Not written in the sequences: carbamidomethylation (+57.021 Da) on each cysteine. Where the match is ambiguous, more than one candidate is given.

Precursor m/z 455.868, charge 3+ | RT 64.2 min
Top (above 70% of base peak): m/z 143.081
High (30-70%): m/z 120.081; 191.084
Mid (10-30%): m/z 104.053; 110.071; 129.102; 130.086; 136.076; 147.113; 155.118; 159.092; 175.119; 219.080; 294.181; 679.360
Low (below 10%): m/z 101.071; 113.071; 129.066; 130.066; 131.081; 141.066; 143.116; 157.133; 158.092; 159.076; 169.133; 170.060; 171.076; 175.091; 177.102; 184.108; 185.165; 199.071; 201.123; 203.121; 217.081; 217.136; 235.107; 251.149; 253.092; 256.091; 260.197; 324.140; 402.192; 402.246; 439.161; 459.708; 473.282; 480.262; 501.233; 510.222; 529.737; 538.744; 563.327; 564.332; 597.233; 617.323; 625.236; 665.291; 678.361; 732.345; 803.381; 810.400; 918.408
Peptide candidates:
1. SMAGTDADHWFK (high, 99%)
Modifications: none
Bond coverage: 9 of 11
Peak assignments: 104.053 immonium M, 110.071 immonium H, 120.081 immonium F, 129.102 y1-H2O, 130.086 y1-NH3, 147.113 y1, 159.092 immonium W, 191.084 a2, 219.080 b2, 294.181 y2, 402.192 y6^2+, 459.708 y7^2+, 480.262 y3, 501.233 y8-H2O^2+, 529.737 y9-H2O^2+, 538.744 y9^2+, 617.323 y4, 732.345 y5, 803.381 y6, 918.408 y7

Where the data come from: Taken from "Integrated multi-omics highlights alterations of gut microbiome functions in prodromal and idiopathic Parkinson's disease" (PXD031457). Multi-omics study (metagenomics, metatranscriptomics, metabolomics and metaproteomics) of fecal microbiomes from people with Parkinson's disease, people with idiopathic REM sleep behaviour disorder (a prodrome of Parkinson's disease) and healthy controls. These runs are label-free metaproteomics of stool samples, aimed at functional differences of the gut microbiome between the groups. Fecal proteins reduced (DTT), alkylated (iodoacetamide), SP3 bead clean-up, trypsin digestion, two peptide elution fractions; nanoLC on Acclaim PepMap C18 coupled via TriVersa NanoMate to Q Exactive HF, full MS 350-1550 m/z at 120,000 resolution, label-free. The protease here was trypsin. Mass spectrometer: Q Exactive HF.